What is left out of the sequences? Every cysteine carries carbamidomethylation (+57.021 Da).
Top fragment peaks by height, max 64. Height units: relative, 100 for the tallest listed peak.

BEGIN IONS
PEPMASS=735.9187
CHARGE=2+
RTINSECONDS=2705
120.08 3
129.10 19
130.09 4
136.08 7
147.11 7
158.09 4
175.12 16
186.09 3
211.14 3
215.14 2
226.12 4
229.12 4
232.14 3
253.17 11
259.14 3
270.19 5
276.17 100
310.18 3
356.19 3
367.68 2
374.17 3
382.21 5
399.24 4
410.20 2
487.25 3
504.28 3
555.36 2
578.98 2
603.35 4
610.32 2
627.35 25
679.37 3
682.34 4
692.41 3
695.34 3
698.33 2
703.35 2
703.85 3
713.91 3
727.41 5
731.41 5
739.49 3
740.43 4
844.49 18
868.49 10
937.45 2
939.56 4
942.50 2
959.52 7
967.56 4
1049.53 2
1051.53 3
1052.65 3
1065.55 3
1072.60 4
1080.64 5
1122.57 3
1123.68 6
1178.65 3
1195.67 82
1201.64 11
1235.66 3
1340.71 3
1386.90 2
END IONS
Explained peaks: 276.17 is y2; 1195.67 is b10; 627.35 is b5; 844.49 is y7; 175.12 is y1; 253.17 is b2-NH3; 1201.64 is y10; 868.49 is b7; 959.52 is y8; 727.41 is precursor-NH3 2+; 731.41 is y6; 1080.64 is b9; 382.21 is b3-NH3; 270.19 is b2; 158.09 is y1-NH3; 1072.60 is y9; 939.56 is a8; 399.24 is b3; 229.12 is internal-LD; 740.43 is b6; 603.35 is y5; 967.56 is b8; 259.14 is y2-NH3; 1052.65 is a9; 504.28 is y4; 374.17 is y3-NH3; 679.37 is y11 2+; 1178.65 is b10-NH3; 487.25 is y4-NH3; 610.32 is b5-NH3; 942.50 is y8-NH3
Candidate sequences: {"LRELDLQVLDTR": "99%"}
PTMs: none | Molecular formula: C63H111N19O21 | Explained intensity: 75% | Bond coverage: 11 of 11 | Taxon: Homo sapiens | Order taken from the database: none

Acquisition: The biological material was derived from Homo sapiens. Sample details: clinical group: histologically normal; time: adult; material: natural killer cells; extract: basic reversed-phase peptide fractionation; method: basic reversed-phase fractionation, LTQ Orbitrap Elite; fraction: 04. MS/MS fragmentation: HCD.